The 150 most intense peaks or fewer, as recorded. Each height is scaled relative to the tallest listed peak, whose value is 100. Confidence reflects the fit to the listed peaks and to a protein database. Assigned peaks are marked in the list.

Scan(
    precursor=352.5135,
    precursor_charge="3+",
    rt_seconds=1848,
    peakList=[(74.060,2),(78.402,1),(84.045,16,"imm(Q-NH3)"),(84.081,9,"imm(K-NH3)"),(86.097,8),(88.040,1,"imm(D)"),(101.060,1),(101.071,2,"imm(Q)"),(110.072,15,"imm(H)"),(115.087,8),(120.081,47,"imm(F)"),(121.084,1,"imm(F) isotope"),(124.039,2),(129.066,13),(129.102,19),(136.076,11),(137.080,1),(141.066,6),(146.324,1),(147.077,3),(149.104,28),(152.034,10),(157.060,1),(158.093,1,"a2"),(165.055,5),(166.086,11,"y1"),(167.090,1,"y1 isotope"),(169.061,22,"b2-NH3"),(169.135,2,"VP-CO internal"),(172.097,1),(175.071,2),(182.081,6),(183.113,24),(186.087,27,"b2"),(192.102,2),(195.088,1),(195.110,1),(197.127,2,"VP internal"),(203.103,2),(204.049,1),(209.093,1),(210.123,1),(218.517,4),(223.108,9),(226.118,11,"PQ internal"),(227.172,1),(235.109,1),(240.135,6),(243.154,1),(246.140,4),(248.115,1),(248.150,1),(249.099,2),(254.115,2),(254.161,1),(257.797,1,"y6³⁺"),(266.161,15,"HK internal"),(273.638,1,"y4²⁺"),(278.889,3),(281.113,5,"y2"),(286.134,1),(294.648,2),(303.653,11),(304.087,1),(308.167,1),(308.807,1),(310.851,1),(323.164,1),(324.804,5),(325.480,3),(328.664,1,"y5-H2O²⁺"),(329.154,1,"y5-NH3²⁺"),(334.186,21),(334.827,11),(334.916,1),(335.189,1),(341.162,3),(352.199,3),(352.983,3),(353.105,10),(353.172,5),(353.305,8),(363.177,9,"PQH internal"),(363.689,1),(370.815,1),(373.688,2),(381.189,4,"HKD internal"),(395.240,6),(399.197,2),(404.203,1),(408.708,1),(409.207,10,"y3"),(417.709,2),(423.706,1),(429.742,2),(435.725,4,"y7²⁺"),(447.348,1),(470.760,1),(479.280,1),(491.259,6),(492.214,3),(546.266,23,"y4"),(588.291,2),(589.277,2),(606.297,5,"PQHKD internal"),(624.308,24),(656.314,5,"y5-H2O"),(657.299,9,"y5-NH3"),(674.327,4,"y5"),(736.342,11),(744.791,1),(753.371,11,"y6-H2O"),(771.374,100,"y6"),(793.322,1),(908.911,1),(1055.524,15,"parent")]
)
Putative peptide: GQVPQHKDF - near certain, 99%
PTMs: none; Elemental formula: C47H70N14O14; Error: -0.9 ppm; Bonds covered: 7 of 8; From protein: Sterol 26-hydroxylase, mitochondrial (CYP27A1, Q02318); Protein positions: 372-380; Species: Homo sapiens; Order not shown by the fragments: G1-Q2

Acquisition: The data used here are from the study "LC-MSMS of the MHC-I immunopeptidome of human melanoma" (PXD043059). Sample: Homo sapiens. Conditions of this sample: extract: MHC class I immunoprecipitated peptides. The spectra come from peptides that were not subjected to protease digestion. The spectra were recorded on orbitrap.